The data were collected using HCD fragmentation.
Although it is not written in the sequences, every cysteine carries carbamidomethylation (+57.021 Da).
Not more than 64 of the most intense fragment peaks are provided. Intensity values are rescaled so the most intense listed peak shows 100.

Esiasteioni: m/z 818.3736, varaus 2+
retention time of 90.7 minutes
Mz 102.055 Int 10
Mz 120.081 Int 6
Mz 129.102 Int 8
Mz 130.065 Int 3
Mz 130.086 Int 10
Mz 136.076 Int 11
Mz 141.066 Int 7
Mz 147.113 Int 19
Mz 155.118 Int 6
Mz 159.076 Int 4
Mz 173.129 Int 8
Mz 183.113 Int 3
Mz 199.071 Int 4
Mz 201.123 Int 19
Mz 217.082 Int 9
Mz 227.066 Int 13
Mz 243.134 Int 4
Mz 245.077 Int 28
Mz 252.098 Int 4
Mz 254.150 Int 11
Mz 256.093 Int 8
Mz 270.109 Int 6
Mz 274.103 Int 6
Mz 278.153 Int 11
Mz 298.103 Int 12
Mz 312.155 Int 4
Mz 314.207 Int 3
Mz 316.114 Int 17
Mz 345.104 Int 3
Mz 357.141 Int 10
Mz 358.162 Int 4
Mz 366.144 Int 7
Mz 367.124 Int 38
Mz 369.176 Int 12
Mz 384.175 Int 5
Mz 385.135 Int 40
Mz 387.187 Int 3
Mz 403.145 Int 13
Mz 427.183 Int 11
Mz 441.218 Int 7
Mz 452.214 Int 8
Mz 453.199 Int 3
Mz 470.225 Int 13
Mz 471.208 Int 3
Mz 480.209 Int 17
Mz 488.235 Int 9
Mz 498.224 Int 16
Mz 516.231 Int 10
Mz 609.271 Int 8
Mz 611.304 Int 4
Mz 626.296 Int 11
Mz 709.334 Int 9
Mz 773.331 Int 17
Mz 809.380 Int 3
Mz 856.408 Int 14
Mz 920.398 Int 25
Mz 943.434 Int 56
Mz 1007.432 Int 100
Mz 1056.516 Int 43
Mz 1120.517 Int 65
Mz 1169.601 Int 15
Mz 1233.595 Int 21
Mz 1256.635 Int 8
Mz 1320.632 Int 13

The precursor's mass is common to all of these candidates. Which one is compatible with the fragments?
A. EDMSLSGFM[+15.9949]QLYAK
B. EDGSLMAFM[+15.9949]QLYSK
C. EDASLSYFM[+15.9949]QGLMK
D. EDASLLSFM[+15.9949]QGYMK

Candidate D, EDASLLSFM[+15.9949]QGYMK. Matched fragment ions of the b and y series: 2 for A, 2 for B, 9 for C and 14 for D.

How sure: near certain, 99%
Ions assigned: [(147.113, "y1"), (278.153, "y2"), (441.218, "y3"), (626.296, "y5"), (773.331, "y6"), (920.398, "y7"), (1007.432, "y8"), (1120.517, "y9"), (1233.595, "y10"), (1320.632, "y11"), (245.077, "b2"), (316.114, "b3"), (403.145, "b4"), (516.231, "b5"), (129.102, "y1-H2O"), (130.086, "y1-NH3"), (609.271, "y5-NH3"), (709.334, "y6-CH4SO"), (943.434, "y8-CH4SO"), (1056.516, "y9-CH4SO"), (1169.601, "y10-CH4SO"), (1256.635, "y11-CH4SO"), (227.066, "b2-H2O"), (298.103, "b3-H2O"), (385.135, "b4-H2O"), (498.224, "b5-H2O"), (611.304, "b6-H2O"), (102.055, "a1"), (217.082, "a2"), (488.235, "a5"), (141.066, "internal-AS-H2O"), (159.076, "internal-AS"), (173.129, "internal-SL-CO"), (183.113, "internal-SL-H2O"), (201.123, "internal-SL"), (256.093, "internal-DAS-H2O"), (274.103, "internal-DAS"), (314.207, "internal-SLL"), (387.187, "internal-DASL"), (120.081, "F immonium"), (136.076, "Y immonium")]